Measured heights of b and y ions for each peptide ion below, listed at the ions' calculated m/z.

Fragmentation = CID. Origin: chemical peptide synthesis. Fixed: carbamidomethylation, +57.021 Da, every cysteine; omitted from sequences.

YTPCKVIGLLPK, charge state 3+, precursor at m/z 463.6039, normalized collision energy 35
147.113 1 y1
179.128 1 y3^2+
235.670 1 y4^2+
244.166 1 y2
264.181 1 y5^2+
265.118 14 b2
320.723 1 y6^2+
325.652 1 b5^2+
357.250 1 y3
362.171 1 b3
370.257 1 y7^2+
431.728 3 b7^2+
434.305 1 y8^2+
470.334 1 y4
522.202 1 b4
527.355 4 y5
562.847 100 y10^2+
613.370 2 y11^2+
621.849 1 b11^2+
640.439 2 y6
650.297 1 b5
739.508 1 y7
749.365 1 b6
862.449 1 b7
867.603 1 y8
919.471 1 b8

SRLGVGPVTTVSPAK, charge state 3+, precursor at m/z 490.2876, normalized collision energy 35
147.113 1 y1
179.116 1 b3^2+
207.627 1 b4^2+
218.150 1 y2
244.140 1 b2
251.155 1 y5^2+
257.161 1 b5^2+
285.672 1 b6^2+
301.679 2 y6^2+
315.203 3 y3
334.198 5 b7^2+
352.203 9 y7^2+
357.224 1 b3
383.732 21 b8^2+
401.737 1 y8^2+
402.235 14 y4
414.246 1 b4
450.263 6 y9^2+
478.774 100 y10^2+
484.780 18 b10^2+
501.303 13 y5
513.314 5 b5
528.308 1 y11^2+
534.314 11 b11^2+
556.819 1 y12^2+
570.336 8 b6
577.830 4 b12^2+
602.351 14 y6
613.361 1 y13^2+
626.356 1 b13^2+
661.875 1 b14^2+
667.389 1 b7
691.412 1 y14^2+
703.398 19 y7
766.457 8 b8
802.467 3 y8
867.505 1 b9
899.520 1 y9
956.541 1 y10
968.552 1 b10
1055.609 1 y11
1067.621 1 b11

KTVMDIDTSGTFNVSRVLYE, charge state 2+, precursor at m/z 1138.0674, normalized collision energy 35
329.218 1 b3
424.208 2 y3
460.259 4 b4
523.276 1 y4
575.276 20 b11^2+
575.286 20 b5
614.322 1 y10^2+
648.811 1 b12^2+
679.377 8 y5
686.349 1 y12^2+
688.370 15 b6
755.366 1 b14^2+
766.409 31 y6
794.386 2 y14^2+
803.397 40 b7
865.478 12 y7
876.933 21 b16^2+
904.444 10 b8
908.442 6 y16^2+
926.467 27 b17^2+
973.962 28 y17^2+
979.521 22 y8
983.009 87 b18^2+
991.477 31 b9
1023.496 3 y18^2+
1048.498 7 b10
1064.541 100 b19^2+
1074.020 18 y19^2+
1126.589 13 y9

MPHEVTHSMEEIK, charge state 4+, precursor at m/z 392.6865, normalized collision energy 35
147.113 7 y1
183.583 3 b3^2+
195.123 1 y3^2+
229.101 1 b2
248.105 2 b4^2+
259.645 3 y4^2+
260.197 84 y2
278.131 4 b7^3+
297.639 2 b5^2+
307.141 7 b8^3+
325.165 4 y5^2+
325.492 4 y8^3+
348.163 2 b6^2+
358.515 1 y9^3+
366.159 12 b3
368.681 11 y6^2+
393.836 1 b10^3+
401.529 1 y10^3+
416.692 14 b7^2+
437.210 63 y7^2+
447.215 20 y11^3+
460.208 7 b8^2+
474.544 100 b12^3+
487.734 15 y8^2+
495.202 1 b4
518.282 23 y4
525.728 6 b9^2+
537.268 12 y9^2+
590.250 64 b10^2+
594.270 2 b5
601.790 29 y10^2+
649.323 5 y5
654.771 20 b11^2+
670.319 12 y11^2+
695.318 1 b6
711.313 2 b12^2+
736.355 8 y6
832.377 1 b7
873.413 1 y7
919.409 1 b8
974.461 1 y8
1050.450 1 b9
1073.530 1 y9

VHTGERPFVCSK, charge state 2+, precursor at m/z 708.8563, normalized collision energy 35
234.145 7 y2
237.135 46 b2
338.182 10 b3
369.186 1 y6^2+
389.204 1 b7^2+
394.175 31 y3
395.204 4 b4
462.738 2 b8^2+
493.244 10 y4
512.272 4 b9^2+
524.246 11 b5
540.269 3 y9^2+
590.793 32 y10^2+
592.287 15 b10^2+
635.803 30 b11^2+
640.312 2 y5
659.322 45 y11^2+
680.347 31 b6
737.365 27 y6
777.400 2 b7
893.466 24 y7
924.469 14 b8
1022.509 6 y8
1023.537 51 b9
1079.530 42 y9
1180.578 100 y10
1183.568 15 b10
1270.600 9 b11
1317.637 1 y11

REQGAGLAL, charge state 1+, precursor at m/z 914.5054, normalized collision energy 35
286.151 18 b2
316.223 1 y3
373.245 1 y4
414.210 16 b3
444.282 1 y5
471.231 13 b4
501.303 3 y6
542.268 15 b5
599.290 23 b6
629.362 7 y7
712.374 37 b7
758.404 6 y8
783.411 100 b8

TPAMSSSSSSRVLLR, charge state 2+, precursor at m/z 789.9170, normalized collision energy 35
270.145 13 b3
288.203 9 y2
401.185 20 b4
401.287 20 y3
459.280 9 y8^2+
488.217 8 b5
500.355 25 y4
502.796 15 y9^2+
540.243 16 b11^2+
546.312 32 y10^2+
575.249 9 b6
589.777 40 b12^2+
589.828 40 y11^2+
646.319 29 b13^2+
655.348 28 y12^2+
656.457 19 y5
662.281 12 b7
690.867 78 y13^2+
739.393 78 y14^2+
743.489 24 y6
749.313 31 b8
830.521 13 y7
836.345 4 b9
917.553 11 y8
923.378 4 b10
1004.585 12 y9
1079.479 16 b11
1091.617 5 y10
1178.547 26 b12
1178.649 26 y11
1291.631 23 b13
1309.689 9 y12
1380.726 2 y13
1404.715 100 b14